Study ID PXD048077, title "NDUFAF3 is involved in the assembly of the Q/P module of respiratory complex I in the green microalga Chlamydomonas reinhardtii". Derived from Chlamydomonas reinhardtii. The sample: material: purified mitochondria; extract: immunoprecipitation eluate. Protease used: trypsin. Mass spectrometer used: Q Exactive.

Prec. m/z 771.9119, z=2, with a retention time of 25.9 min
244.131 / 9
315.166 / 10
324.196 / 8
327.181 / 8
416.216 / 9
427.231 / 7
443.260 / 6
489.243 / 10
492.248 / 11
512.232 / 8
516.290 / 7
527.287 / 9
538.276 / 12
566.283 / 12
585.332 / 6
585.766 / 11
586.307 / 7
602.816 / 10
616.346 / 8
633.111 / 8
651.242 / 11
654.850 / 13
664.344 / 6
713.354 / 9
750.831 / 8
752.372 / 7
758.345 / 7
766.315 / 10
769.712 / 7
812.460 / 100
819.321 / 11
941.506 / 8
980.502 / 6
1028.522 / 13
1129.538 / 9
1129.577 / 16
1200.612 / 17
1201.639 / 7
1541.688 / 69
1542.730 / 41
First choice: VTAAATSEPVAEAVAR
Probability: 90%
Modified residues: none
Formula: C65H111N19O24
Calculated mass: 1541.8049 Da
Backbone bonds with an ion: 6 of 15
Protein match: RanBP2-type domain-containing protein (CHLRE_01g034380v5, A0A2K3E711)
Protein's organism: Chlamydomonas reinhardtii
Peak annotations: y8+ = 812.460, y12+ = 1200.612, y11+ = 1129.577, y10+ = 1028.522, int TAAA = 315.166, y5-H2O+ = 527.287, b8-H2O+ = 713.354, y6+ = 616.346, y9+ = 941.506, b11-H2O+ = 980.502